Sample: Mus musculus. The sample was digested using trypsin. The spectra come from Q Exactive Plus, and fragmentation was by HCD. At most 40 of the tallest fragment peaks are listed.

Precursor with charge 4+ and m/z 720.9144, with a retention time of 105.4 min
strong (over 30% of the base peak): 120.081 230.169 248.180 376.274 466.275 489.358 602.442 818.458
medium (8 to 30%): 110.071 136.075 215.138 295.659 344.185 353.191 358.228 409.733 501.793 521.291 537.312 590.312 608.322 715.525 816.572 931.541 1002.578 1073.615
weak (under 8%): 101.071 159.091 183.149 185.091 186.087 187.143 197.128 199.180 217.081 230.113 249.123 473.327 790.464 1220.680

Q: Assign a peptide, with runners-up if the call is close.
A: (+229.16)-QYSPLLAAFTTQGQSELTLLLK(+229.16)
Probability: 99%

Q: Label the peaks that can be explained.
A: y1 376.274; y2 489.358; b5 818.458; y3 602.442; Imm-F 120.081; cleaved tag 230.169; b3 608.322; Imm-Y 136.075; b6 931.541; b7 1002.578; b3-H2O 590.312; y4 715.525; b8 1073.615; y5 816.572; internal-LT 215.138; b1 358.228; b2 521.291; internal-LT-CO 187.143; internal-SP 185.091; internal-LT-H2O 197.128; internal-QG 186.087; a5 790.464; b9 1220.680; internal-SE 217.081; Imm-Q 101.071; internal-TQ 230.113; internal-FT 249.123

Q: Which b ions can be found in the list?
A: b1, b2, b3, b5, b6, b7, b8 and b9.